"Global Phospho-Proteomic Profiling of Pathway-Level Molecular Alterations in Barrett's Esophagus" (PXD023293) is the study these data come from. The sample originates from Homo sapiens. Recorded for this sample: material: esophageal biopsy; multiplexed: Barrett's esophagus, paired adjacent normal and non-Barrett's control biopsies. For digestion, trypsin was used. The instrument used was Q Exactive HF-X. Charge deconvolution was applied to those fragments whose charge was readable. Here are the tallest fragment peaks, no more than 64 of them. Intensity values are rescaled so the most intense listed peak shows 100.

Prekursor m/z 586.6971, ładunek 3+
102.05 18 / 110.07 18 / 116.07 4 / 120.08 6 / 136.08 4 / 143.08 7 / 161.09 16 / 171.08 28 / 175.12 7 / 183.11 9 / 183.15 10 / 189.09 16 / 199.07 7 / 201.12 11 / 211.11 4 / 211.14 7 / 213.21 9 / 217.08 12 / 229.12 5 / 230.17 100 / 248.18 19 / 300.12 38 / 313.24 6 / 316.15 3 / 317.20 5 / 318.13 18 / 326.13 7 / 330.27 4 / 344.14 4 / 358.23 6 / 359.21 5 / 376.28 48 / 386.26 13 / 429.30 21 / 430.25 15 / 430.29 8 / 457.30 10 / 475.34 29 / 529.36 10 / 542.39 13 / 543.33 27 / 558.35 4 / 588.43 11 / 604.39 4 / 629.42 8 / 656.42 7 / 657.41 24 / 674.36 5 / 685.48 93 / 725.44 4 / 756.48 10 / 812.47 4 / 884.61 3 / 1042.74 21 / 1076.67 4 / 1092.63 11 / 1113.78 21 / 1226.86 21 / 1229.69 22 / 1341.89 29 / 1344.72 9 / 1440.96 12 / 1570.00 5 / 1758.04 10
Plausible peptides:
#1 TSEVDLAK(+229.16)PLVK(+229.16): 0.99
Modified residues: a TMT 6/10/11-plex tag on K8 and a TMT 6/10/11-plex tag on K12
Calculated mass: 1757.0704 Da
Precursor error: -0.5 ppm
Intensity explained: 69%
Protein: Programmed cell death 6-interacting protein (PDCD6IP, Q8WUM4)
Taxon: Homo sapiens
Neutral mass: 1757.069 Da
Order taken from the database: T1-S2
Explained peaks:
m/z 102.05: imm(E)
m/z 161.09: a2
m/z 171.08: b2-H2O
m/z 183.15: PL-CO internal
m/z 189.09: b2
m/z 199.07: SE-H2O internal
m/z 201.12: EV-CO internal
m/z 211.11: EV-H2O internal
m/z 211.14: PL internal
m/z 217.08: SE internal
m/z 229.12: EV internal
m/z 230.17: whole tag
m/z 300.12: b3-H2O
m/z 316.15: SEV internal
m/z 318.13: b3
m/z 326.13: EVD-H2O internal
m/z 344.14: EVD internal
m/z 376.28: y1
m/z 429.30: AK(+229.16) internal
m/z 475.34: y2
m/z 542.39: LAK(+229.16) internal
m/z 588.43: y3
m/z 657.41: DLAK(+229.16) internal
m/z 685.48: y4
m/z 1042.74: y5
m/z 1113.78: y6
m/z 1226.86: y7
m/z 1341.89: y8
m/z 1440.96: y9
m/z 1570.00: y10